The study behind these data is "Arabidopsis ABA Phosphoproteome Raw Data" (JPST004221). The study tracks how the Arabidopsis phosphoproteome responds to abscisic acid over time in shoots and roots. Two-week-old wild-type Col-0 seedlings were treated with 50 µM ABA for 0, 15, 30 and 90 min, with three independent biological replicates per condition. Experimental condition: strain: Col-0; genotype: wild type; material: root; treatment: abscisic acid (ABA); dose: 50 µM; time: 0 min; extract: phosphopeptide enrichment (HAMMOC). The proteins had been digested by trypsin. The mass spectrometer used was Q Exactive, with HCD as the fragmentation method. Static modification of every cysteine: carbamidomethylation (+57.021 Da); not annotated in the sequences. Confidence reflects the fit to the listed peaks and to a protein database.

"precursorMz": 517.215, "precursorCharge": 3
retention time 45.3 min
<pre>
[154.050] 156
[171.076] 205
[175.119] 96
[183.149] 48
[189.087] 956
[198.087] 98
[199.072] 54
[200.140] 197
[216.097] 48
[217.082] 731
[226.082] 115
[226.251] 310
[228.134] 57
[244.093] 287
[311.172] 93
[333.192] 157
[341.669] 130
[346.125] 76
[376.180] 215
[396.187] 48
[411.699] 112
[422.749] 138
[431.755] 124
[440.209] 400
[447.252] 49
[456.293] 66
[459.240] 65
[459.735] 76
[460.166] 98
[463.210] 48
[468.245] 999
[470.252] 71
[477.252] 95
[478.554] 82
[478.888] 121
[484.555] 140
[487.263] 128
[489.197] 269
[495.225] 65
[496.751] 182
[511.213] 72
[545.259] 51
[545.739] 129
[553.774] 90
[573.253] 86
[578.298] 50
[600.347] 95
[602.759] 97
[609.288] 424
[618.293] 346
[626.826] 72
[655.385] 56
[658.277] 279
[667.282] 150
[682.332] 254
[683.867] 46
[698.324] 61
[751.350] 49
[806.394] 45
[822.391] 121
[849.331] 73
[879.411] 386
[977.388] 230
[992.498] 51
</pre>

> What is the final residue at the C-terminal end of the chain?
Lysine, written K.

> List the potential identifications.
SEENIGAS[Phospho]PDHWK, secure

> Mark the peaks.
189.09 is a(2), 199.07 is b(2)-H2O, 200.14 is int NI-CO, 216.10 is int EN-CO, 217.08 is b(2), 226.08 is int EN-H2O, 228.13 is int NI, 244.09 is int EN, 333.19 is y(2), 341.67 is y(5) 2+, 346.13 is b(3), 376.18 is y(6)-H3PO4 2+, 411.70 is y(7)-H3PO4 2+, 440.21 is y(8)-H3PO4 2+, 460.17 is b(4), 470.25 is y(3), 484.56 is precursor-H3PO4 3+, 489.20 is y(8) 2+, 496.75 is y(9)-H3PO4 2+, 511.21 is precursor-H2O 3+, 545.26 is a(5), 545.74 is y(9) 2+, 553.77 is y(10)-H3PO4 2+, 573.25 is b(5), 602.76 is y(10) 2+, 618.29 is y(11)-H3PO4 2+, 658.28 is y(11)-H2O 2+, 667.28 is y(11) 2+, 682.33 is y(5), 751.35 is y(6)-H3PO4, 822.39 is y(7)-H3PO4, 849.33 is y(6), 879.41 is y(8)-H3PO4, 977.39 is y(8), 992.50 is y(9)-H3PO4

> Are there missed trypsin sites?
No site was missed.

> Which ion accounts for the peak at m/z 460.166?
mz=460.166; ion=b(4); description=the first 4 residues (SEEN), charge 1+

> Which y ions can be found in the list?
y2, y3, y5, y6, y8, y9, y10 and y11.

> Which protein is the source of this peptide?
Ser-Thr protein kinase-like protein (Q9LSH3), residues 361 to 373 (not unique: other genes encoding it, 4).